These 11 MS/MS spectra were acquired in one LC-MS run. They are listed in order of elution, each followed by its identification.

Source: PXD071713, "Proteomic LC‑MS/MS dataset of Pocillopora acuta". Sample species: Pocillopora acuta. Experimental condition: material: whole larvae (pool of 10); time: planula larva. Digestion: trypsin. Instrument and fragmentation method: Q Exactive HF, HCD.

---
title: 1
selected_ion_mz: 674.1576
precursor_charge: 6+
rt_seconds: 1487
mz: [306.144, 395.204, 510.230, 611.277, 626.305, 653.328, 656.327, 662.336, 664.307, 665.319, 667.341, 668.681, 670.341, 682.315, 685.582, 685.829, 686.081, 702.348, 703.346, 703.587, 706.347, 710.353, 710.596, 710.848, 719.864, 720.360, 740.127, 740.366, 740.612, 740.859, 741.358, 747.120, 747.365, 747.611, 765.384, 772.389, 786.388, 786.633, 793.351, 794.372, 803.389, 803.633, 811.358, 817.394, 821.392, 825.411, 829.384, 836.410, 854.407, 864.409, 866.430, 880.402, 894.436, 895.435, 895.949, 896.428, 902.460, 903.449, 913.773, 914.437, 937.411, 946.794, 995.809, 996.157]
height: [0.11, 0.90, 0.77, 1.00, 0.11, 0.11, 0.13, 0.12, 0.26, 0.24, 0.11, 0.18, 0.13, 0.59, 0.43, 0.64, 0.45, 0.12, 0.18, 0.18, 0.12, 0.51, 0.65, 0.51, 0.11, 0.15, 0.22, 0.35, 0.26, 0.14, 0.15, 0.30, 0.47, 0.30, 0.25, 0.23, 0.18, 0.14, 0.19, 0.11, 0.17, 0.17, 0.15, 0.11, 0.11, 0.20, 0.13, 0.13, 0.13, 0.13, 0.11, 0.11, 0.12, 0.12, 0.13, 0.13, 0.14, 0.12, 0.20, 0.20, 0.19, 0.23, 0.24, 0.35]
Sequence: HLIQSADENKDGKLSEEEIAQHHEVFVGSEATDYGR as its M+1 isotope (confidence 0.85); something else (confidence 0.15)
Formula: C172H264N50O63
Fragment ions:
mz,ion
611.277,y5
395.204,y3
510.230,y4
682.315,y6
710.353,b13-NH3++
664.307,y6-H2O
765.384,b7
995.809,b26+++
946.794,b25+++
913.773,b24+++
937.411,y9-H2O
793.351,y7-H2O
811.358,y7
895.435,b8 iso1
894.436,b8
306.144,y5++
626.305,b11++

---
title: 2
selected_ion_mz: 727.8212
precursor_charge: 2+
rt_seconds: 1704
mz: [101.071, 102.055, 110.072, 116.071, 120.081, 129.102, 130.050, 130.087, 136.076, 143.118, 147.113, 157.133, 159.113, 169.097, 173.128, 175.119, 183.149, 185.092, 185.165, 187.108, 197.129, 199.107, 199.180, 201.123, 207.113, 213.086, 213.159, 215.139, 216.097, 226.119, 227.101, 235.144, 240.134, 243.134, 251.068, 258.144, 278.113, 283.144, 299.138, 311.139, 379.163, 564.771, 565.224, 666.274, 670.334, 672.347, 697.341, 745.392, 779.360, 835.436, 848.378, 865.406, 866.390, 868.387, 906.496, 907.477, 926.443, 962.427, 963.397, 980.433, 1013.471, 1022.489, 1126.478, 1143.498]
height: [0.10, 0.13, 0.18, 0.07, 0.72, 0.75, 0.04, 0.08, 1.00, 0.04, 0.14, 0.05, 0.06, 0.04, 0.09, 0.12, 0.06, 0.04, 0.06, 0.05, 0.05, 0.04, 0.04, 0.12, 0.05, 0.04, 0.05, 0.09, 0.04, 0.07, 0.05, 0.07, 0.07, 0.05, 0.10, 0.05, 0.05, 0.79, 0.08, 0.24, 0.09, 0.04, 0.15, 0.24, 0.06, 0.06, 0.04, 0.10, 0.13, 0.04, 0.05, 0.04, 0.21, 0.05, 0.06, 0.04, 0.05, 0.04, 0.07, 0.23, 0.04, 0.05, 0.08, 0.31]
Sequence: FYYNSLTGECEK as its M+1 isotope (confidence 0.90)
Fragment ions:
mz,ion
136.076,imm. Y
283.144,a2
129.102,y1-H2O
120.081,imm. F
1143.498,y10
666.274,y6
311.139,b2
980.433,y9
866.390,y8
565.224,y5
147.113,y1
102.055,imm. E
779.360,y7
201.123,int. SL
173.128,int. SL-CO
379.163,y3
215.139,int. LT
130.087,y1-NH3
1126.478,y10-NH3
197.129,int. LT-H2O
258.144,y2-H2O
278.113,int. YN
848.378,y8-H2O
962.427,y9-H2O

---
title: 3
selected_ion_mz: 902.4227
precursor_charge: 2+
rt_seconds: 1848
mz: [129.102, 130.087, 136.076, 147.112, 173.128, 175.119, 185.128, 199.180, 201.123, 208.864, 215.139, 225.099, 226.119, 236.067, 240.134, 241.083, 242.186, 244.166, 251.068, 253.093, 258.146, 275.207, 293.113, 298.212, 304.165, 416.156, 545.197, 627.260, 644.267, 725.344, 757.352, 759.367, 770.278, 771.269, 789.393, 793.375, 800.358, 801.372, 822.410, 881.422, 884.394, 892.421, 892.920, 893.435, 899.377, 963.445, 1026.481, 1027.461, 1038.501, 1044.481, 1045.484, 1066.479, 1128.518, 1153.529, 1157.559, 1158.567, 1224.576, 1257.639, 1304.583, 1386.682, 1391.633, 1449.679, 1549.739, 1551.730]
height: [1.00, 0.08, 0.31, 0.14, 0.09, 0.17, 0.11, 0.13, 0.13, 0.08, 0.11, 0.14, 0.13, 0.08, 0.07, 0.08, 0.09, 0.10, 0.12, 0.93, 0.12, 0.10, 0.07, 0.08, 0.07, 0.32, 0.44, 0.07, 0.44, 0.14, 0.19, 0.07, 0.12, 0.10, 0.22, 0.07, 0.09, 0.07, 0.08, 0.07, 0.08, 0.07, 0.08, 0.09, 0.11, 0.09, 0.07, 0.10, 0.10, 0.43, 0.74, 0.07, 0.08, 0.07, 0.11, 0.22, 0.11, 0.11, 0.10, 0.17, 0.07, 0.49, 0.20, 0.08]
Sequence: DHYEVIPFSCGYDKK as its M+3 isotope (confidence 0.90)
Fragment ions:
mz,ion
129.102,y1-H2O
253.093,b2
1045.484,y9 iso1
545.197,b4
644.267,b5
1044.481,y9
416.156,b3
136.076,imm. Y
1158.567,y10 iso1
757.352,b6
225.099,a2
147.112,y1
1157.559,y10
1027.461,y9-NH3
275.207,y2
800.358,y7
130.087,y1-NH3

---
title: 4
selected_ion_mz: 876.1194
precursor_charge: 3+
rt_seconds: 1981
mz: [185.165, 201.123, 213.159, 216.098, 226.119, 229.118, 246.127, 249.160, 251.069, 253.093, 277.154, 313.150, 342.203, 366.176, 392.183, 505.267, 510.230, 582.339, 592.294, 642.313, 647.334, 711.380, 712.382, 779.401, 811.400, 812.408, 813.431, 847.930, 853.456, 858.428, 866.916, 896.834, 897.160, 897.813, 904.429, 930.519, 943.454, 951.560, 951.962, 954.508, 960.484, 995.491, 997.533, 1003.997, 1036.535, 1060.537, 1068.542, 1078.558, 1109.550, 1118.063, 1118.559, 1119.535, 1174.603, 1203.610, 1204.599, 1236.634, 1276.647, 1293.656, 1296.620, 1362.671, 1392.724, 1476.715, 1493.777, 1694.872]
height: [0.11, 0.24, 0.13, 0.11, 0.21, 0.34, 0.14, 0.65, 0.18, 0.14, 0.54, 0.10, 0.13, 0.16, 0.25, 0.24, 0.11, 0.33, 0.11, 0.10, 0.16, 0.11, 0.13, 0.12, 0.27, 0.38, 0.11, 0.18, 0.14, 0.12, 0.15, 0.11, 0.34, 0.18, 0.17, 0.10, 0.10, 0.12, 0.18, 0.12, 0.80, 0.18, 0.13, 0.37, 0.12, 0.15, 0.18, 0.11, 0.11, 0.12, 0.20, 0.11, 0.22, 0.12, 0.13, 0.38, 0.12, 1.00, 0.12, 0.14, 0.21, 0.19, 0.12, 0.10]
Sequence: LYLDLSPQSNTVGPANTSNTTKFR as its M+2 isotope (confidence 0.99)
Formula: C114H182N32O39
Fragment ions:
mz,ion
1293.656,y12
960.484,y18++
249.160,a2
277.154,b2
1236.634,y11
1003.997,y19++
229.118,int. LD
392.183,int. YLD
201.123,int. LS
505.267,b4
1174.603,y22++
1392.724,y13
226.119,int. PQ
1118.559,y21++ iso1
951.962,y18-NH3++
847.930,y16++
995.491,y19-NH3++
1068.542,y9
647.334,y12++
1060.537,y20++
853.456,y7
342.203,int. LDL
1276.647,y12-NH3
1118.063,y21++
954.508,y8
1493.777,y14
216.098,int. QS
1109.550,y21-NH3++
1694.872,y16
313.150,int. SPQ

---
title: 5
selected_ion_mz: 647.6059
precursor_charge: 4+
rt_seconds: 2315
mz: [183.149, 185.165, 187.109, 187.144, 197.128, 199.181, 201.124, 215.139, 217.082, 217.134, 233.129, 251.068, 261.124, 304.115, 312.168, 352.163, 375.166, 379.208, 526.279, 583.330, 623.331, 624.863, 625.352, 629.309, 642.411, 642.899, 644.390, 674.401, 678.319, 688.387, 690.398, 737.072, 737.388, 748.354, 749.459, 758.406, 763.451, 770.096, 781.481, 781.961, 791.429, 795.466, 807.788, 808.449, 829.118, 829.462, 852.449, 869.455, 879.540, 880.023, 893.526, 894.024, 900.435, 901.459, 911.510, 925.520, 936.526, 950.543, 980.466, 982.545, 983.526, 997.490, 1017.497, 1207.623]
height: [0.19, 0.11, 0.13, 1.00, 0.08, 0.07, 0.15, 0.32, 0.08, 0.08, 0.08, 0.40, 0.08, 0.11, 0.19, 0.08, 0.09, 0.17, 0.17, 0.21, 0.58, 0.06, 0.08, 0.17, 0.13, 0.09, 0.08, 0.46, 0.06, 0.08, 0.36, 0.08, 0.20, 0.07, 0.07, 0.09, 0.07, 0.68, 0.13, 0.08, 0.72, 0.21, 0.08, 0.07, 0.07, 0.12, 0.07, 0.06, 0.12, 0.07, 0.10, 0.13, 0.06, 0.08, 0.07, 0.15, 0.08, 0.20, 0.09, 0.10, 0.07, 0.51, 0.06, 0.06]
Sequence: TIVTTRIPRPPM[Oxidation]PIPYNPFFGR as its M+1 isotope (confidence 0.90)
Formula: C121H188N32O29S
Fragment ions:
mz,ion
187.144,a2
791.429,y20+++
623.331,y5
997.490,y8
690.398,b12++
215.139,b2
795.466,b14++
312.168,y5++
526.279,y4
379.208,y3
925.520,b16++
201.124,int. VT
982.545,b17++
980.466,y8-NH3
375.166,int. PYN
758.406,y19+++
233.129,int. PY-CO
352.163,int. FFG
197.128,b2-H2O
261.124,int. PY
901.459,y15++
829.118,y21+++
900.435,y7
1207.623,y10

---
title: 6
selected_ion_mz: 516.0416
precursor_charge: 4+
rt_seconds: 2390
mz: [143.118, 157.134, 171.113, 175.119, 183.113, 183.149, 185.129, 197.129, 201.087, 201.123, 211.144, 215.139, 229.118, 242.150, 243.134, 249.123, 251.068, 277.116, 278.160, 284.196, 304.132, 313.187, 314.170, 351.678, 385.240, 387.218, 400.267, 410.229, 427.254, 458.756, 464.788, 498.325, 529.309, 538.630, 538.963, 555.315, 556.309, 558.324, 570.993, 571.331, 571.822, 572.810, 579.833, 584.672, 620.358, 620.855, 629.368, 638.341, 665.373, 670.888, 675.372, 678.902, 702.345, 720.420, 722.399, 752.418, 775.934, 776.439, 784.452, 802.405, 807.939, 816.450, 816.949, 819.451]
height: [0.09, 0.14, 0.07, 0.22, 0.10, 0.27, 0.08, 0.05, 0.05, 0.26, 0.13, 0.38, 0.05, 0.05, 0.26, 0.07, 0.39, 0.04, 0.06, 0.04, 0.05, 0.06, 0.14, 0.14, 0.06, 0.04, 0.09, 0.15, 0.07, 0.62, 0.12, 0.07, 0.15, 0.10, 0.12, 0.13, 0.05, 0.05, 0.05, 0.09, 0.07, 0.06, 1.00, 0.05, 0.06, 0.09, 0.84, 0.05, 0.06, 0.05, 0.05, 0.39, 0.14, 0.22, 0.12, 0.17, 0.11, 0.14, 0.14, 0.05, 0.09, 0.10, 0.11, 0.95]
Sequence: IEALQM[Oxidation]VVTEEIKNLRR as its M+3 isotope (confidence 0.99)
Formula: C88H156N26O28S
Fragment ions:
mz,ion
579.833,y9++
629.368,y10++
678.902,y11++
215.139,a2
201.123,int. VT
243.134,b2
175.119,y1
720.420,y12-CH4SO++
752.418,y12++
529.309,y8++
314.170,b3
157.134,int. AL-CO
784.452,y13-CH4SO++
702.345,b6
555.315,b5
464.788,y7++
816.949,y13++ iso1
183.113,int. VT-H2O
816.450,y13++
400.267,y6++
620.855,y10-NH3++
185.129,int. AL
427.254,b4
620.358,y10-H2O++
313.187,int. ALQ
242.150,int. LQ
201.087,int. EA

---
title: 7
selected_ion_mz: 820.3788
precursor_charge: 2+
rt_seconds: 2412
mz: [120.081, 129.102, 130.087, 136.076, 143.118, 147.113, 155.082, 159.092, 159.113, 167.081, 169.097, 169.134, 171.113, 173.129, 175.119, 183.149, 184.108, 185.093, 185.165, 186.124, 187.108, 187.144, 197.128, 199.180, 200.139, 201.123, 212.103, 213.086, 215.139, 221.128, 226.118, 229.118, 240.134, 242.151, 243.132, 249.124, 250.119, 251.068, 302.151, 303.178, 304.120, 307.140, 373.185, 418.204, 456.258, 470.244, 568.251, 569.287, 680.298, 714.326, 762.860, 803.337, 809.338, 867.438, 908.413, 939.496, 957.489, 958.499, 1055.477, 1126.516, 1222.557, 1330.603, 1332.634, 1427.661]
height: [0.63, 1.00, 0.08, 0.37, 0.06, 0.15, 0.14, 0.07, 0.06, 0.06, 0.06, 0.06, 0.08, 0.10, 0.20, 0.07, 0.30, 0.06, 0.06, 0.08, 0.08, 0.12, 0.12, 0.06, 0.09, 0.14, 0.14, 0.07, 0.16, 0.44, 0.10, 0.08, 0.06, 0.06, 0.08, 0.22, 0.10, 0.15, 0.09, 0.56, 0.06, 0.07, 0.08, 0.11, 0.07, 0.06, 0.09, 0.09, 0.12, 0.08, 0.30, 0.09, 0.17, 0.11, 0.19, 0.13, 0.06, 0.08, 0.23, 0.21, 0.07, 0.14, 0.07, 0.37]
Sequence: NPPGFAFVEFDDQR as its M+1 isotope (confidence 0.95)
Formula: C75H103N19O23
Fragment ions:
mz,ion
120.081,imm. F
303.178,y2
1427.661,y12
184.108,a2
762.860,y13++
1055.477,y8
1126.516,y9
175.119,y1
908.413,y7
809.338,y6
212.103,b2
1330.603,y11
680.298,y5
418.204,y3
302.151,int. PGF
373.185,int. PGFA
714.326,y12++

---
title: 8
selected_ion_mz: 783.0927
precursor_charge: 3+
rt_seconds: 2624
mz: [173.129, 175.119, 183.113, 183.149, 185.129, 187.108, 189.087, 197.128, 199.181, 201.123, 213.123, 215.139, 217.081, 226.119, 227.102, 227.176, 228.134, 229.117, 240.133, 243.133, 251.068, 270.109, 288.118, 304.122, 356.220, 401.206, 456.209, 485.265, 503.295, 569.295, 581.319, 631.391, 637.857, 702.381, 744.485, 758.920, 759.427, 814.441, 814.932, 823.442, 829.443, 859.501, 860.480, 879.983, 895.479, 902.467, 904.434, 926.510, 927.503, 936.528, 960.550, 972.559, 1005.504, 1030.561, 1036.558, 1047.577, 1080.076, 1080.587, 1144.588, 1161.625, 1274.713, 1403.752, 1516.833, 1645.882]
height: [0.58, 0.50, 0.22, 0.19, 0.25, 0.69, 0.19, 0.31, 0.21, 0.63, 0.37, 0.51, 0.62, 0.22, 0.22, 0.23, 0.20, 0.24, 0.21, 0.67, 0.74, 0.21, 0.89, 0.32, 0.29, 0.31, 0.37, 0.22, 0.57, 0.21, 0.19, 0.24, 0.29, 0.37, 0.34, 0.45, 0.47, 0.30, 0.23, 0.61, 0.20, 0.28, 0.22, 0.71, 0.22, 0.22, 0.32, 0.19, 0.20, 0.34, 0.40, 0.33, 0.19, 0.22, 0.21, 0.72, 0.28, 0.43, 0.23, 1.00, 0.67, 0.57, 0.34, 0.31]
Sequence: SVSEALLELELNSTDLKSQLR as its M+2 isotope (confidence 0.99)
Formula: C100H173N27O37
Fragment ions:
mz,ion
1161.625,y10
288.118,int. SEA
1047.577,y9
879.983,y15++
187.108,b2
243.133,int. LE
1274.713,y11
201.123,int. DL-CO
217.081,int. SE
823.442,y14++
503.295,y4
1403.752,y12
215.139,int. LE-CO
175.119,y1
759.427,y13++ iso1
758.920,y13++
1080.587,y19++ iso1
960.550,y8
456.209,b5-H2O
702.381,y12++
936.528,y16++
1516.833,y13
1645.882,y14
401.206,int. SEAL
814.441,y14-H2O++
356.220,int. LLE
637.857,y11++
859.501,y7
1080.076,y19++
185.129,int. AL
631.391,y5
229.117,int. DL
814.932,y14-NH3++
227.176,int. LL
1144.588,y10-NH3
485.265,int. LELE
1030.561,y9-NH3
569.295,b6-H2O
199.181,int. LL-CO
270.109,int. SEA-H2O
1036.558,y18++
228.134,int. LN
581.319,y10++
189.087,int. ST

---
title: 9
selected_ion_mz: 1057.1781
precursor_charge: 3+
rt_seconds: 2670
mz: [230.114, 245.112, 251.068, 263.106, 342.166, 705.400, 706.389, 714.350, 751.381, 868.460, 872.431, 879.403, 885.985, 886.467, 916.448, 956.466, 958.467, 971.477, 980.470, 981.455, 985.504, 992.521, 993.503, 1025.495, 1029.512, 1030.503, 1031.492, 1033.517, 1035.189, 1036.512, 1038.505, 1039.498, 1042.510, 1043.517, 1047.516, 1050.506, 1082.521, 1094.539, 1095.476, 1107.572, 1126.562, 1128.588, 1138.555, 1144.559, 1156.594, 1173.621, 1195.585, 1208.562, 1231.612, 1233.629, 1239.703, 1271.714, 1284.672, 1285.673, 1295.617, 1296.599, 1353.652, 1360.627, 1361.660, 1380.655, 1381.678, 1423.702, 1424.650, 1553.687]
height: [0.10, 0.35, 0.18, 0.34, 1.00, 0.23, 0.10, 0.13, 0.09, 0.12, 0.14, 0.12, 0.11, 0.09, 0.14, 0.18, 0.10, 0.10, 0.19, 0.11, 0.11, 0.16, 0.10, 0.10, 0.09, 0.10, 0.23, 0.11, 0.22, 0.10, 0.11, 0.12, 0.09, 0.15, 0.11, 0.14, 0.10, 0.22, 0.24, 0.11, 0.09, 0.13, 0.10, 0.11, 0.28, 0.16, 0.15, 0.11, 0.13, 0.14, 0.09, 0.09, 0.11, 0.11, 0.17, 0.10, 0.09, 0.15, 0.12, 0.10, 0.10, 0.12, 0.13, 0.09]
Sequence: RELGEELESLKSELEESIDTTAAAQDM[Oxidation]R as its M+3 isotope (confidence 0.90)
Formula: C129H216N36O54S
Fragment ions:
mz,ion
1156.594,b10
1095.476,y10
956.466,b8
1043.517,b9
916.448,y9-CH4SO
1050.506,p-NH3+++
1424.650,y13
714.350,b6
1128.588,a10
879.403,y8
1285.673,b11 iso1
1208.562,y11
1144.559,b20++
1284.672,b11
1025.495,b9-H2O
1138.555,b10-H2O
1036.512,b18++
971.477,b17-NH3++
1553.687,y14

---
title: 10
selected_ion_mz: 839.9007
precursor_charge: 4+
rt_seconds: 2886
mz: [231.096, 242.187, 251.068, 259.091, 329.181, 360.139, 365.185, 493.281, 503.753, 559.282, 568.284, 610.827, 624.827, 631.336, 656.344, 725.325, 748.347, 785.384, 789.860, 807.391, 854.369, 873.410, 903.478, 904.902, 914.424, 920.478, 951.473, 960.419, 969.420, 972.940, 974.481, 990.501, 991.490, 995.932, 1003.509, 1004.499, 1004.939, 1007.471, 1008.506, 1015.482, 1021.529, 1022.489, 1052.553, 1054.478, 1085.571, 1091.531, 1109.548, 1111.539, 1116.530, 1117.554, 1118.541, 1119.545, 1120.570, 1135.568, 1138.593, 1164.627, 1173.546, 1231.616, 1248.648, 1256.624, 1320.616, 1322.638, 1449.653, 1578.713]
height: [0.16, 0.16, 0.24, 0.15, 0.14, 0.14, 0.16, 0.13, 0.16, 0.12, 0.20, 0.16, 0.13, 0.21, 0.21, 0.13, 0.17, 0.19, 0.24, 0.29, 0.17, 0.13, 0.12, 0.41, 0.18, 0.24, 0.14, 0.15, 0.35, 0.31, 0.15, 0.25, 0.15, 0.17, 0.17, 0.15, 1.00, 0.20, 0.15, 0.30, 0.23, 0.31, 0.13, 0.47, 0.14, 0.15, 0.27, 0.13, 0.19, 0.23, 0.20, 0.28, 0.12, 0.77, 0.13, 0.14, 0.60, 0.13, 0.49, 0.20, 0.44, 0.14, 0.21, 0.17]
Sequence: LKTAYDDLTNLVAETEEEFGTTEEYKM[Oxidation]AK as its M+1 isotope (confidence 0.99)
Formula: C146H227N33O55S
Fragment ions:
mz,ion
1004.939,y17++
1135.568,b10
1173.546,y10
1248.648,b11
1054.478,y18++
1320.616,y11
904.902,y15++
969.420,y16++
972.940,y17-CH4SO++
1015.482,y8
807.391,b7
1119.545,b10-NH3 iso1
1109.548,y10-CH4SO
789.860,y13++
920.478,b8
1117.554,b10-H2O
1021.529,b9
1449.653,y12
656.344,y5
1256.624,y11-CH4SO
1118.541,b10-NH3
568.284,b10++
785.384,y6
1116.530,y9
914.424,y7
1003.509,b9-H2O
995.932,y17-H2O++
854.369,y14++
1578.713,y13
365.185,y3
242.187,b2
231.096,int. ET
960.419,y16-H2O++
259.091,int. EE
1004.499,b9-NH3
360.139,int. ETE
329.181,int. LTN
493.281,y4
624.827,b11++
725.325,y12++
1231.616,b11-NH3
1111.539,b20-H2O++
559.282,b10-H2O++

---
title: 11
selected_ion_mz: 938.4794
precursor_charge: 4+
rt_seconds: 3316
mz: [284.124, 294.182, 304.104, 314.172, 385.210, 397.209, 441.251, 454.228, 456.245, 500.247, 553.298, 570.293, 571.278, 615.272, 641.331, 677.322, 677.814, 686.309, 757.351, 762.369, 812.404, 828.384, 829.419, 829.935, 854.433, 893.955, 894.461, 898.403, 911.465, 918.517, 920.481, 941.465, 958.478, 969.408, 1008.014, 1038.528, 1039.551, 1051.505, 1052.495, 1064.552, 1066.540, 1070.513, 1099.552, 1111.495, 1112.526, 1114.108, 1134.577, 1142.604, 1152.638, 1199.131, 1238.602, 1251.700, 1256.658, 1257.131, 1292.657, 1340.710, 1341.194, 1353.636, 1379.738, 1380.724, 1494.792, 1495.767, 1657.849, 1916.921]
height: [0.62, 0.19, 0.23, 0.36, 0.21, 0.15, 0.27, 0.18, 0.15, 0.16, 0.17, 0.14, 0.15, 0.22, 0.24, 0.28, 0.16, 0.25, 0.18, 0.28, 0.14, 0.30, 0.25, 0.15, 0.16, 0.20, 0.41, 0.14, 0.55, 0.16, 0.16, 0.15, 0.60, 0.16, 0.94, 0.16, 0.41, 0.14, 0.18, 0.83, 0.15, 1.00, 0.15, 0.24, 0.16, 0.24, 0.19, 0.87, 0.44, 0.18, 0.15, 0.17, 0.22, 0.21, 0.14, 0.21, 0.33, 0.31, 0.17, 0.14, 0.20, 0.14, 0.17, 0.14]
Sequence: LEAAADKAGGGEPADLGVIVEEYDQVLKGNVAEFFK as its M+1 isotope (confidence 0.99)
Formula: C168H261N41O56
Fragment ions:
mz,ion
1070.513,b12
1008.014,y17++
1142.604,y20++
1064.552,y18++
284.124,int. GEP
958.478,y16++
911.465,y8
1152.638,y10
1039.551,y9
894.461,y15++ iso1
314.172,b3
1353.636,b15
762.369,b17++
677.322,b15++
441.251,y3
829.419,y14++
641.331,y5
1114.108,y19++
1256.658,y22++
385.210,b4
1340.710,y24++
893.955,y15++
1494.792,y13
294.182,y2
1199.131,y21++
454.228,int. PADLG
1052.495,b12-H2O
1251.700,y11
553.298,y14+++
1657.849,y14
1038.528,b22-NH3++
854.433,y7
397.209,int. PADL
1238.602,b14
571.278,b6
456.245,b5
941.465,b11
570.293,y4